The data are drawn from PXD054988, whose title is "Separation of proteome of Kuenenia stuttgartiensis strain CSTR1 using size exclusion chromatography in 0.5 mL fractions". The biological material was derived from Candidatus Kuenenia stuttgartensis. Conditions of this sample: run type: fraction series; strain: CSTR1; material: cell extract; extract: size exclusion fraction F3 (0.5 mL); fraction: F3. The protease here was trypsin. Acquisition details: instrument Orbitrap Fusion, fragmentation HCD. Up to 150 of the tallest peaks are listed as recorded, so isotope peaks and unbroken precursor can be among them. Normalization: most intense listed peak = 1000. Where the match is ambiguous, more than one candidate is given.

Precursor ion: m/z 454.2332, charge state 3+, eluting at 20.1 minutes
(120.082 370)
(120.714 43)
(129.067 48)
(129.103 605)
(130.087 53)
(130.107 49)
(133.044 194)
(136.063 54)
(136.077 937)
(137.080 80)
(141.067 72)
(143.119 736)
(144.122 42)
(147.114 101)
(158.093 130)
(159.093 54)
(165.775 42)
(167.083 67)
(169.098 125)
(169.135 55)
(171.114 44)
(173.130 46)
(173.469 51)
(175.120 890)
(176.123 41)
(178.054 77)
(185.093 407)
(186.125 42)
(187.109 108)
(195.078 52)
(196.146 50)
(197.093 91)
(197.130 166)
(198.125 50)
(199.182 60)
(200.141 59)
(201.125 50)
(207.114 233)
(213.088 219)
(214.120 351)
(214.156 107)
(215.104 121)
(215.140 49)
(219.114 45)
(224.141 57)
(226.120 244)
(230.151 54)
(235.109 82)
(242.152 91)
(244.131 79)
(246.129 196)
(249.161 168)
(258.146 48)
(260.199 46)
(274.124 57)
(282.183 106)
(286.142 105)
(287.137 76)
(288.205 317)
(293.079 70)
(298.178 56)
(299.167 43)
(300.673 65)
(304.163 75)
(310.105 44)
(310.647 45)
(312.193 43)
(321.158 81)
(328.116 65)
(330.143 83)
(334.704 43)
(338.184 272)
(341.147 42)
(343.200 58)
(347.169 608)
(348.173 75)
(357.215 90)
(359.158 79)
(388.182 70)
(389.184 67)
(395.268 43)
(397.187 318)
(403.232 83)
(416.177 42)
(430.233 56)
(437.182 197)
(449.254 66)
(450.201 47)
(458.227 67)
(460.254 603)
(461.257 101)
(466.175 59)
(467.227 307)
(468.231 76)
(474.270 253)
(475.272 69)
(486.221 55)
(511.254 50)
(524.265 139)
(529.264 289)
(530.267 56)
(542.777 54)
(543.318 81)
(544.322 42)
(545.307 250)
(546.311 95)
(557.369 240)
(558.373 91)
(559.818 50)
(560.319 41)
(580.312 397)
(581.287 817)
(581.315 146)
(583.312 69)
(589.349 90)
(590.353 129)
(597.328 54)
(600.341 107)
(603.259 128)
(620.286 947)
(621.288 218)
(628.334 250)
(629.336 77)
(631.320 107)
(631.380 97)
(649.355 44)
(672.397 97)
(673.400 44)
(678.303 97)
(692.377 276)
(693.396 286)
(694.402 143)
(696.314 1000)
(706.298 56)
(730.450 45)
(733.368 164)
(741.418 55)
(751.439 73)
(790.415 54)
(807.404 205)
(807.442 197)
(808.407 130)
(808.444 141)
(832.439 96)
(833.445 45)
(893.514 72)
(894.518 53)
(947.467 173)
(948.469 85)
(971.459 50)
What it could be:
1. (+57.02)-IDKDVIC(+57.02)IGDR [70%]
Measured neutral mass: 1359.678 Da
Ions assigned:
- 133.044: immonium C(cam)
- 143.119: a1
- 144.122: a1 iso1
- 158.093: y1-17
- 171.114: b1
- 175.120: y1
- 176.123: y1 iso1
- 258.146: a2
- 286.142: b2
- 310.647: y5(2+)
- 330.143: y3-17
- 343.200: internal KDV
- 347.169: y3
- 348.173: y3 iso1
- 359.158: internal DKD
- 458.227: internal DKDV
- 460.254: y4
- 461.257: y4 iso1
- 511.254: b4-18
- 529.264: b4
- 530.267: b4 iso1
- 600.341: a5
- 603.259: y5-17
- 620.286: y5
- 621.288: y5 iso1
- 628.334: b5
- 629.336: b5 iso1
- 733.368: y6
- 741.418: b6
- 832.439: y7
- 833.445: y7 iso1
- 947.467: y8
- 948.469: y8 iso1